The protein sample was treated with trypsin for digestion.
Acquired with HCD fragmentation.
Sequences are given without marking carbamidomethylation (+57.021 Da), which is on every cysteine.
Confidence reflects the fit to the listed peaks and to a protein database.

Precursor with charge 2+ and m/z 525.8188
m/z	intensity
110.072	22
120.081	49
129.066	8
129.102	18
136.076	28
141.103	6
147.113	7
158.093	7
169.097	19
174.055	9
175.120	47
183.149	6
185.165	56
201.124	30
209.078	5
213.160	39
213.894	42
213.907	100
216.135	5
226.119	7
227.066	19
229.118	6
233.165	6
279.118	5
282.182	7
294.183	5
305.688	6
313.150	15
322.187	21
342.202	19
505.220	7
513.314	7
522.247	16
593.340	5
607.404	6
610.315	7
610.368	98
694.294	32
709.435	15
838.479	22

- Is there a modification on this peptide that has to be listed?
  Negative.

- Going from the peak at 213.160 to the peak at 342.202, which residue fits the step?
  Taking the difference yields 129.042, in agreement with glutamate (E), residue mass 129.043.

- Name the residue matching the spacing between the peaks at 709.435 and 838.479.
  Subtraction gives 129.044, which matches the residue mass of glutamate (E) (129.043).

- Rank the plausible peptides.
  LVEVPAAPVR
ID confidence: 99%

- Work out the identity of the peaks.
  y1+ at 175.120 | y5+ at 513.314 | y6+ at 610.368 | y6++ at 305.688 | y7+ at 709.435 | y8+ at 838.479 | b2+ at 213.160 | b3+ at 342.202 | y1-NH3+ at 158.093 | y6-NH3+ at 593.340 | a2+ at 185.165

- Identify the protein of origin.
  Ribosomal oxygenase 1 (RIOX1, Q9H6W3, Homo sapiens), residues 132 to 141.